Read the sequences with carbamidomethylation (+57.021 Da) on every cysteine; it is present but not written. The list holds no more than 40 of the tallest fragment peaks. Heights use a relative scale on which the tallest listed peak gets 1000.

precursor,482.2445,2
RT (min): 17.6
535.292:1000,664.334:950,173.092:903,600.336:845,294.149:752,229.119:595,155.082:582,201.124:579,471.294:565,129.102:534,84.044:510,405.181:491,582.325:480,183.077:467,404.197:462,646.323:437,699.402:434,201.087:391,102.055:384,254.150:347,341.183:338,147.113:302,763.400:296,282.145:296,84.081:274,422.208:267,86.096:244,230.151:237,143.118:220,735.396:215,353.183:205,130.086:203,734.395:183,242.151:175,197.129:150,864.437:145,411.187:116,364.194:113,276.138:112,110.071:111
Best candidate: EAVELQM[Oxidation]K
Probability: 99%
Modified residues: oxidation on M7
Precursor error: +0.2 ppm
Matched intensity: 81%
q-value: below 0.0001
From protein: Proteasome subunit alpha type-3 (KIW84_011480, A0A9D5BF16)
Protein positions: 286-293
Measured neutral mass: 962.474 Da
Order not fixed by the main ion series: E1-A2
Peak identities: 84.04 Imm-E-H2O; 84.08 Imm-K-NH3; 86.10 Imm-L/I; 102.06 a1; 129.10 y1-H2O; 130.09 y1-NH3; 147.11 y1; 173.09 a2; 183.08 b2-H2O; 201.09 b2; 201.12 VE-CO internal; 229.12 VE internal; 230.15 y2-CH4SO; 242.15 LQ internal; 276.14 y2-H2O; 282.15 b3-H2O; 294.15 y2; 404.20 y3-H2O; 405.18 y3-NH3; 411.19 b4-H2O; 422.21 y3; 471.29 y4-CH4SO; 535.29 y4; 600.34 y5-CH4SO; 646.32 y5-H2O; 664.33 y5; 699.40 y6-CH4SO; 763.40 y6

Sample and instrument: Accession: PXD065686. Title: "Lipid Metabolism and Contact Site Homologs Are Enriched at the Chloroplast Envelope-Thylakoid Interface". Sample origin: Lathyrus oleraceus. Experimental condition: material: chloroplast membrane fraction; extract: sucrose gradient membrane fraction, in-gel tryptic digest. The protease here was trypsin. Instrument used: Orbitrap Eclipse.